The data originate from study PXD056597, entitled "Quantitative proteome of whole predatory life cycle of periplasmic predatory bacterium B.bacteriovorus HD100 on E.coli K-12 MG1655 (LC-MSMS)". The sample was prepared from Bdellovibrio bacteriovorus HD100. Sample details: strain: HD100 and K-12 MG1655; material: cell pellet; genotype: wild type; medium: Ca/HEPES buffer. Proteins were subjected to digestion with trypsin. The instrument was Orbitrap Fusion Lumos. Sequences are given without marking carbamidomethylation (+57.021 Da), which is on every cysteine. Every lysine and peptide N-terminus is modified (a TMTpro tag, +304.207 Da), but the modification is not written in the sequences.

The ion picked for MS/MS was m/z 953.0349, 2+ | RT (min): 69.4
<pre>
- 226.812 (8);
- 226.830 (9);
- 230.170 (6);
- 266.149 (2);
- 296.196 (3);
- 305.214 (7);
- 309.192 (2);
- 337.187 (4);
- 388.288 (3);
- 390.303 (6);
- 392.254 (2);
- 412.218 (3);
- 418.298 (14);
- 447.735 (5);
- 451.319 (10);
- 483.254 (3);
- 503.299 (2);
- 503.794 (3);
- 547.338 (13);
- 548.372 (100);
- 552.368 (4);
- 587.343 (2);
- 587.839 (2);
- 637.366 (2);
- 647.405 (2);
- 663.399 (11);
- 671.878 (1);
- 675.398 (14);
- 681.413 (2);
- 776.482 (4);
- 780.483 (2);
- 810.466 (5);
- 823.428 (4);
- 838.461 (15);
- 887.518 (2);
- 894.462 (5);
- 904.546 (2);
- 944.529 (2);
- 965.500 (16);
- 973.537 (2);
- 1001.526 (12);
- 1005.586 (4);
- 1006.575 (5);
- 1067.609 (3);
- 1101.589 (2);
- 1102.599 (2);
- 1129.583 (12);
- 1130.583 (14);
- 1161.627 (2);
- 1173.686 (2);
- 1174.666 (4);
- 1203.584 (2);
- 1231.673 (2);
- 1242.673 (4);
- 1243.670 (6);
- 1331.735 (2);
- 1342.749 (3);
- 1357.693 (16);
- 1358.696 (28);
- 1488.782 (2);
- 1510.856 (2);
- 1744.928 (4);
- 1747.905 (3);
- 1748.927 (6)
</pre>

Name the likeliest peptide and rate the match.
1. LEQYYQIDPK [99%]

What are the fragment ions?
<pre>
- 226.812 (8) ?;
- 226.830 (9) ?;
- 230.170 (6) ?;
- 266.149 (2) ?;
- 296.196 (3) ?;
- 305.214 (7) tag ion;
- 309.192 (2) ?;
- 337.187 (4) ?;
- 388.288 (3) ?;
- 390.303 (6) a1;
- 392.254 (2) ?;
- 412.218 (3) ?;
- 418.298 (14) b1;
- 447.735 (5) ?;
- 451.319 (10) y1;
- 483.254 (3) ?;
- 503.299 (2) ?;
- 503.794 (3) ?;
- 547.338 (13) b2;
- 548.372 (100) y2;
- 552.368 (4) ?;
- 587.343 (2) ?;
- 587.839 (2) ?;
- 637.366 (2) ?;
- 647.405 (2) a3;
- 663.399 (11) y3;
- 671.878 (1) ?;
- 675.398 (14) b3;
- 681.413 (2) ?;
- 776.482 (4) y4;
- 780.483 (2) ?;
- 810.466 (5) a4;
- 823.428 (4) ?;
- 838.461 (15) b4;
- 887.518 (2) y5-NH3;
- 894.462 (5) ?;
- 904.546 (2) y5;
- 944.529 (2) ?;
- 965.500 (16) ?;
- 973.537 (2) ?;
- 1001.526 (12) b5;
- 1005.586 (4) ?;
- 1006.575 (5) ?;
- 1067.609 (3) y6;
- 1101.589 (2) a6;
- 1102.599 (2) a6 M+1;
- 1129.583 (12) b6;
- 1130.583 (14) b6 M+1;
- 1161.627 (2) ?;
- 1173.686 (2) ?;
- 1174.666 (4) ?;
- 1203.584 (2) ?;
- 1231.673 (2) ?;
- 1242.673 (4) b7;
- 1243.670 (6) ?;
- 1331.735 (2) ?;
- 1342.749 (3) ?;
- 1357.693 (16) b8;
- 1358.696 (28) ?;
- 1488.782 (2) ?;
- 1510.856 (2) ?;
- 1744.928 (4) ?;
- 1747.905 (3) ?;
- 1748.927 (6) ?
</pre>

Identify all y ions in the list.
y1, y2, y3, y4, y5 and y6.

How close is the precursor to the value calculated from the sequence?
Calculated m/z 953.0343 implies an error of +0.6 ppm.

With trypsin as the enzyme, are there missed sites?
Zero missed sites.

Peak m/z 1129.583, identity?
You are looking at b6 at m/z 1129.583, which corresponds to the first 6 residues (LEQYYQ), charge 1+.